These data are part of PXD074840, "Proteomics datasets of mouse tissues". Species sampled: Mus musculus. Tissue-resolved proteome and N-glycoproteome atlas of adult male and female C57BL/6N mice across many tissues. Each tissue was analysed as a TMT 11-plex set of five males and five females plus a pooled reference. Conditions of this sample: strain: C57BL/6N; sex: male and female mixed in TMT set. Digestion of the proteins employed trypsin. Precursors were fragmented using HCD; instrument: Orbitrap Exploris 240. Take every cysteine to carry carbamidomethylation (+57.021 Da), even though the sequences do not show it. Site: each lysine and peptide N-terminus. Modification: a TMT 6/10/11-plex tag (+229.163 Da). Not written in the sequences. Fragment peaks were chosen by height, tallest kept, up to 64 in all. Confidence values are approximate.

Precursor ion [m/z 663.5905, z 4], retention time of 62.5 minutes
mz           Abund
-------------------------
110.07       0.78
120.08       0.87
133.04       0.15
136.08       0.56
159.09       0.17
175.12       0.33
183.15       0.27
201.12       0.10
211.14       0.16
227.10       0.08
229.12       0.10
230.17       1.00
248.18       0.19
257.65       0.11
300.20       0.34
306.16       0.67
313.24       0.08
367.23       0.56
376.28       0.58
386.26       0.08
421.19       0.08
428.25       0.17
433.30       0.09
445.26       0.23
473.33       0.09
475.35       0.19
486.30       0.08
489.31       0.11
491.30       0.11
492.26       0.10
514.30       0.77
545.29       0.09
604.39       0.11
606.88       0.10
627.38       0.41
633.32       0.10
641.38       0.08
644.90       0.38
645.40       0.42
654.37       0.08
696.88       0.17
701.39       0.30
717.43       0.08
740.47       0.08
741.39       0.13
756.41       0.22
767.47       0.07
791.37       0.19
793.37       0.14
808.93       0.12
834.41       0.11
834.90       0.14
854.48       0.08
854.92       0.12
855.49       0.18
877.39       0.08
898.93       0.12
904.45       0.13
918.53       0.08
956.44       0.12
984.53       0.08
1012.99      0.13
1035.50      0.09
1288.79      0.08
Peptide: HFILDECDKMLEQLDMR (confident)
PTMs: only the fixed ones
Chemical formula: C109[13C]8H189N27[15N]2O34S3
Calculated monoisotopic mass: 2650.3323 Da
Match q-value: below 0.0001
Protein: Spliceosome RNA helicase Ddx39b (Ddx39b, Q9Z1N5)
Taxon: Mus musculus
Ions assigned: y1 +R = 175.12, y2 +M = 306.16, y3 +D = 421.19, y6 +EQL = 791.37, y7 +L = 904.45, y8 +M = 1035.50, y9++ +K = 696.88, y11++ +CD = 834.41, y12++ +E = 898.93, y13++ +D = 956.44, y14++ +L = 1012.99, b1 +H = 367.23, b2 +F = 514.30, b2++ = 257.65, b3 +I = 627.38, b4 +L = 740.47, b5 +D = 855.49, b5++ = 428.25, b6 +E = 984.53, b9++ +CDK = 808.93, a2 = 486.30, int(LD-CO) = 201.12, int(LD) = 229.12, int(KM) = 489.31, int(CDK) = 633.32, Imm-H = 110.07, Imm-F = 120.08, Imm-C(cam) = 133.04, cleaved tag = 230.17